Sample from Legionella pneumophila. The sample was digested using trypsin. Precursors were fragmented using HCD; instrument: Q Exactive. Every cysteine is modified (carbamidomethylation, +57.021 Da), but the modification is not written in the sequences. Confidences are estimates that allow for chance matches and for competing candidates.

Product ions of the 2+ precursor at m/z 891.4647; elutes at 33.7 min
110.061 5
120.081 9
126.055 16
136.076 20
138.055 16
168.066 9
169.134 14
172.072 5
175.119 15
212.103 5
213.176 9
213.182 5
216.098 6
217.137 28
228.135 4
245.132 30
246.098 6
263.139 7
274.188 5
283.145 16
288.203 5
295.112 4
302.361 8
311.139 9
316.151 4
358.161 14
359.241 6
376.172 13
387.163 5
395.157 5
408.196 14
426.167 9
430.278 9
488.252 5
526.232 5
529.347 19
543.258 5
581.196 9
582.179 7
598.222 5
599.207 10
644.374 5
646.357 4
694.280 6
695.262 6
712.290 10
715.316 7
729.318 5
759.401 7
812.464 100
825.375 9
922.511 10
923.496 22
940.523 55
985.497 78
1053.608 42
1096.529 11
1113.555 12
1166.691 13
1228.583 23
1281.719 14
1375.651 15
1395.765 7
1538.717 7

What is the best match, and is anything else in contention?
GNNTNDLIQPADVAALR
How sure: 0.99

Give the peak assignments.
* 812.464 = y_8
* 940.523 = y_9
* 1053.608 = y_10
* 923.496 = y_9-17
* 529.347 = y_5
* 175.119 = y_1
* 1281.719 = y_12
* 1166.691 = y_11
* 599.207 = b_6-17
* 712.290 = b_7-17
* 922.511 = y_9-18
* 825.375 = b_8-17
* 430.278 = y_4
* 1395.765 = y_13
* 359.241 = y_3
* 216.098 = internal-NT
* 288.203 = y_2
* 387.163 = b_4
* 172.072 = b_2
* 729.318 = b_7
* 644.374 = y_6
* 598.222 = b_6-18

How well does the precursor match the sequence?
Error +4.5 ppm vs. calculated m/z 891.4607.

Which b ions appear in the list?
b2, b4 and b7.

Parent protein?
Cytochrome c oxidase subunit 2 (coxB, A0A2S6EUF6), residues 366 to 382 (shared; other genes: 1).